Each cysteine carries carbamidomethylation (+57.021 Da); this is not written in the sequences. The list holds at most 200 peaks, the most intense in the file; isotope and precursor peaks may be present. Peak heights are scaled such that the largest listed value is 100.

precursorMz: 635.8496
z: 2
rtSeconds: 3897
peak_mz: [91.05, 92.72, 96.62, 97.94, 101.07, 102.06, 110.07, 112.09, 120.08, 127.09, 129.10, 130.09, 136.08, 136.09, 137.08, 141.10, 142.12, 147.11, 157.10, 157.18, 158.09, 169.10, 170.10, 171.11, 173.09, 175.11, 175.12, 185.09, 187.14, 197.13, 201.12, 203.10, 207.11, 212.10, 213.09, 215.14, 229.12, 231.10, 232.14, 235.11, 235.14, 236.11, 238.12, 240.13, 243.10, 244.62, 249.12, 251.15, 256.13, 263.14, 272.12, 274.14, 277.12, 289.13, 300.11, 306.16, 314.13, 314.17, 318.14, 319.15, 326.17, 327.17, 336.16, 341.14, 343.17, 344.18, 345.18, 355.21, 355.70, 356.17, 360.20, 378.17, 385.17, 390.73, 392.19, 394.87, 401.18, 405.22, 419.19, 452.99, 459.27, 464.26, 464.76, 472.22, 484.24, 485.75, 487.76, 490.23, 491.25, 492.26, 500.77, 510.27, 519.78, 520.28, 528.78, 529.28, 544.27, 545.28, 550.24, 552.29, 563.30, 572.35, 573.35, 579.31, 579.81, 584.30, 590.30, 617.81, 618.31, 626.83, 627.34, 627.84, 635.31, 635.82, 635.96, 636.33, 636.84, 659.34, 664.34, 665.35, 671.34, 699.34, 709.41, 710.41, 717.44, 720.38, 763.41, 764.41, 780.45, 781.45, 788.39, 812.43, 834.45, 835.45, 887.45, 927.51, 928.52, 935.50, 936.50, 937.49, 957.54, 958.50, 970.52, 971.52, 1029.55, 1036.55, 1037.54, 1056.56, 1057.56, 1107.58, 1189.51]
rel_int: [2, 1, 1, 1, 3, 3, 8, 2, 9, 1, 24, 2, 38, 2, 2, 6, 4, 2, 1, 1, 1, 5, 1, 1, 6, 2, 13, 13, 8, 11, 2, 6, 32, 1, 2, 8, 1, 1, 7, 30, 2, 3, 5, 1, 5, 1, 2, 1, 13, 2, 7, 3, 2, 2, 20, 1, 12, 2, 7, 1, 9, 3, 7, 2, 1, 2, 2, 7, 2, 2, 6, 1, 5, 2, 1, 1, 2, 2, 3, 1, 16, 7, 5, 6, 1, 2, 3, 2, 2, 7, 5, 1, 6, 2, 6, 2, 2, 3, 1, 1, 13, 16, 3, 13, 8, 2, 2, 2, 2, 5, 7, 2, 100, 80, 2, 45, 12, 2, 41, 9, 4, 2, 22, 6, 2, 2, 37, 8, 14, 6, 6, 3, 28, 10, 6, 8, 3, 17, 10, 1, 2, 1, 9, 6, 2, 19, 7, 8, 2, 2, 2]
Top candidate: LTEFAHIVQGR (prob. 99%)
Elemental formula: C57H91N17O16
Calculated monoisotopic mass: 1269.6830 Da
Bonds covered: 10 of 10
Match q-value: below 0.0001
Source protein: Syntaxin binding protein 1 (NEMVEDRAFT_v1g98056, A7RYS1)
Observed mass: 1269.685 Da
Order taken from the database: none
Labelled peaks: y7-17 = 763.41, y6 = 709.41, y5 = 572.35, y4 = 459.27, y7 = 780.45, y10(2+) = 579.31, y1 = 175.12, b2-18 = 197.13, Imm-F = 120.08, b3-18 = 326.17, Imm-H = 110.07, a2 = 187.14, b2 = 215.14, y7-17 iso1 = 764.41, y10(2+) iso1 = 579.81, y8 = 927.51, y9 = 1056.56, y6(2+) = 355.21, y8(2+) = 464.26, precursor-17(2+) = 627.34, y2 = 232.14, y9-18(2+) = 519.78, y6 iso1 = 710.41, y7 iso1 = 781.45, y9(2+) = 528.78, y3 = 360.20, y8(2+) iso1 = 464.76, Imm-Q = 101.07, y5 iso1 = 573.35, Imm-E = 102.06, b7 = 812.43, y8 iso1 = 928.52, b6 = 699.34, y9 iso1 = 1057.56, y9-18(2+) iso1 = 520.28, y6(2+) iso1 = 355.70, y9(2+) iso1 = 529.28, b5-18 = 544.27, b3 = 344.18, y7(2+) = 390.73, Imm-R-17 = 112.09, precursor-17(2+) iso1 = 627.84, b4 = 491.25, internal-FAH = 356.17, internal-TEF = 378.17, y1-17 = 158.09, y3-17 = 343.17
Probable co-eluting peptide: YATTAVTASVMR (2+, m/z 635.82): b2 = 235.11, y2 = 306.16, b3 = 336.16, y4 = 492.26, y5 = 563.30, y6 = 664.34, y8 = 834.45, y9 = 935.50, y10 = 1036.55, y11 = 1107.58

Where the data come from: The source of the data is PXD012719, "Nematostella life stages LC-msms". The origin of the sample is Nematostella vectensis. The digestion used trypsin. The measurements used Q Exactive as the mass spectrometer and HCD for fragmentation.